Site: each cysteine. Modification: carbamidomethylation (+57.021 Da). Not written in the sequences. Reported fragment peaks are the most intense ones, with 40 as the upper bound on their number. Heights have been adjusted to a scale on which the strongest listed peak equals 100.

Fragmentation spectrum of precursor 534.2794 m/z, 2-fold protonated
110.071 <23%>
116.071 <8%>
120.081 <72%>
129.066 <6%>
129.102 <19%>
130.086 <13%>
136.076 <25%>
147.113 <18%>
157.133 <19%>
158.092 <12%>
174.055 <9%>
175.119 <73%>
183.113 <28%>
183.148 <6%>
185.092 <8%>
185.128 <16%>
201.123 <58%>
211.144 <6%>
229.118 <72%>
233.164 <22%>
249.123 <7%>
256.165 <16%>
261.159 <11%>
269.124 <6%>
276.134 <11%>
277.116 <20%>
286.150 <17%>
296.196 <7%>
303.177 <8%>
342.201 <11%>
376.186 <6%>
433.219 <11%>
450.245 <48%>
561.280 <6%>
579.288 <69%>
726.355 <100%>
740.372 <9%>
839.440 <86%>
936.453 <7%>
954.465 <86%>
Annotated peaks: 120.081 immonium F, 158.092 y(1)-NH3, 175.119 y(1), 201.123 a(2), 229.118 b(2), 233.164 LF-CO internal, 249.123 FE-CO internal, 261.159 LF internal, 276.134 FQ internal, 277.116 FE internal, 286.150 y(2)-NH3, 303.177 y(2), 342.201 b(3), 376.186 DLF internal, 433.219 y(3)-NH3, 450.245 y(3), 561.280 y(4)-H2O, 579.288 y(4), 726.355 y(5), 839.440 y(6), 936.453 y(7)-H2O, 954.465 y(7)
What it could be: {"IDLFEFQR": "near certain"}
Formula: C50H74N12O14
Theoretical neutral mass: 1066.5447 Da
Error: -0.5 ppm
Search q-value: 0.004
Order not fixed by the main ion series: none

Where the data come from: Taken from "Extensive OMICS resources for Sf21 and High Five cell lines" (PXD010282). Organisms in this study: Spodoptera frugiperda and Trichoplusia ni. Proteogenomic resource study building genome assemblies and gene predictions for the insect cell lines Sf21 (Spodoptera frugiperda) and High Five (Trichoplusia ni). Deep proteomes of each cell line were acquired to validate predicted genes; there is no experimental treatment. Recorded for this sample: strain: Sf21; material: cells; extract: tryptic peptides, high pH reversed-phase prefractionated; method: MaxQuant Andromeda peak list, HCD FTMS. Digestion was done with trypsin. Peaks come from MaxQuant's processed lists, in which most multiply charged fragments are given as 1+.